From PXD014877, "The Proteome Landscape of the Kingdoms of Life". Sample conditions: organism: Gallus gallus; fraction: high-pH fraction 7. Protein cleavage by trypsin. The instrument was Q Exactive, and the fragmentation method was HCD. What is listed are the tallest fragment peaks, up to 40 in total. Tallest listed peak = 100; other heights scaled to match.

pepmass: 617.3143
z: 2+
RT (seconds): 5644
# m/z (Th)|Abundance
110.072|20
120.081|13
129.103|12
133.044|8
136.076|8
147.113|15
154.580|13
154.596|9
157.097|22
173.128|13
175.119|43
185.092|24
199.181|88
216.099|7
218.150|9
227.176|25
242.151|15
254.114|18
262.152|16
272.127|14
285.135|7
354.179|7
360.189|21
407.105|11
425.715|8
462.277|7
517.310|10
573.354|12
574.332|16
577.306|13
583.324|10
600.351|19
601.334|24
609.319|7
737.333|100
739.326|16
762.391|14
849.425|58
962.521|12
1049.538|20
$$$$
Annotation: y1 +R (175.12), y2 +S (262.15), y5 +AAL (517.31), y7 +NM (762.39), y8 +S (849.43), y9 +I (962.52), y10 +S (1049.54), b2 +SP (185.09), b3 +S (272.13), b3-H2O (254.11), a2 (157.10)
Rank 1: SPSISNMAALSR
Confidence in the match: firm, 99%
PTMs: none
Monoisotopic mass: 1232.6183 Da
Precursor mass error: -3.5 ppm
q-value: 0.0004
Neutral mass: 1232.614 Da